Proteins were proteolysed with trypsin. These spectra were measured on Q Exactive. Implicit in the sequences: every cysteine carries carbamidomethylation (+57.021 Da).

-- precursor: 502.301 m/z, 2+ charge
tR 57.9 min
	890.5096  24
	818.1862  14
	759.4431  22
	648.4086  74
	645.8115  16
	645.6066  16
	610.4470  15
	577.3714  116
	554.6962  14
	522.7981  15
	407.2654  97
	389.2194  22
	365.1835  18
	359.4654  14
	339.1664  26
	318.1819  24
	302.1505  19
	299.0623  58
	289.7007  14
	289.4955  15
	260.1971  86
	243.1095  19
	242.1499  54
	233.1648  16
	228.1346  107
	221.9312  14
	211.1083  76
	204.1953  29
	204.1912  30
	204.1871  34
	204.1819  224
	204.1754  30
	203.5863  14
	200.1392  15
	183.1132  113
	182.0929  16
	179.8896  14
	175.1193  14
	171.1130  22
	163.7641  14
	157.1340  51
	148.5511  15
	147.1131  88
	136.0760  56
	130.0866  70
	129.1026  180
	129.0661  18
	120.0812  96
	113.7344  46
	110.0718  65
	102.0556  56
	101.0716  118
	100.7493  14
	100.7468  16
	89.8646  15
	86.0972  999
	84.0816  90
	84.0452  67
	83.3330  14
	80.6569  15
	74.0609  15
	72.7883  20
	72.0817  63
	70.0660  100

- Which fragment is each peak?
  y1 +K	147.1131
y2 +I	260.1971
y3 +F	407.2654
y5 +GI	577.3714
y6 +A	648.4086
y8 +NQ	890.5096
b2 +LN	228.1346
y1-H2O	129.1026
y1-NH3	130.0866
y7-NH3	759.4431
b2-NH3	211.1083
b3-NH3	339.1664
a2	200.1392
internal-AG	129.0661
internal-GI	171.1130
internal-AGI	242.1499
internal-NQ	243.1095
internal-GIF	318.1819
internal-AGIF	389.2194
immonium Q-NH3	84.0452
immonium K-NH3	84.0816
immonium L/I	86.0972
immonium Q	101.0716
immonium F	120.0812

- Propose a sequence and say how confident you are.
  #1 LNQAGIFIK: 99%

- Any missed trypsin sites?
  Missed cleavages: none.

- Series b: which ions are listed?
  b2.

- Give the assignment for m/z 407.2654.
  The m/z 407.2654 peak is y3, meaning the last 3 residues (FIK), charge 1+.

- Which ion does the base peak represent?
  m/z 86.0972: immonium L/I, the immonium ion of leucine or isoleucine.